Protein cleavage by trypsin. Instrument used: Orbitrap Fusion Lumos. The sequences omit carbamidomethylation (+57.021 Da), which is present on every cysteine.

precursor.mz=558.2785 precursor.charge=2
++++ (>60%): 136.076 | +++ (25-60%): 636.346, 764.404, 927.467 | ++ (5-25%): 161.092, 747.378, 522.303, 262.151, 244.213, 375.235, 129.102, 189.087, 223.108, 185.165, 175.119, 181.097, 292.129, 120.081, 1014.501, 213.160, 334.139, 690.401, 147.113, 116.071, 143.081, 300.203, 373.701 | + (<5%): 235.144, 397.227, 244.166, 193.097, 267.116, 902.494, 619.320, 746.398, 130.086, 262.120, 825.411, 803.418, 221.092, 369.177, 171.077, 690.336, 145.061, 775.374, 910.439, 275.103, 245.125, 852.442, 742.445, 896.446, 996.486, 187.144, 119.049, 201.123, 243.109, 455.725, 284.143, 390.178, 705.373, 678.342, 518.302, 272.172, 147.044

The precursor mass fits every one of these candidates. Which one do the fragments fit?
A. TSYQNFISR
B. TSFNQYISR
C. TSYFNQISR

Answer: A

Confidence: 99%
Matched peaks:
120.081 → imm(F)
136.076 → imm(Y)
161.092 → a2
171.077 → b2-H2O
175.119 → y1
189.087 → b2
201.123 → int. IS
243.109 → int. QN
245.125 → y2-NH3
262.120 → int. NF
262.151 → y2
292.129 → int. YQ
334.139 → b3-H2O
373.701 → y6-H2O++
375.235 → y3
390.178 → int. QNF
455.725 → y7-NH3++
522.303 → y4
619.320 → y5-NH3
636.346 → y5
746.398 → y6-H2O
747.378 → y6-NH3
764.404 → y6
910.439 → y7-NH3
927.467 → y7
996.486 → y8-H2O
1014.501 → y8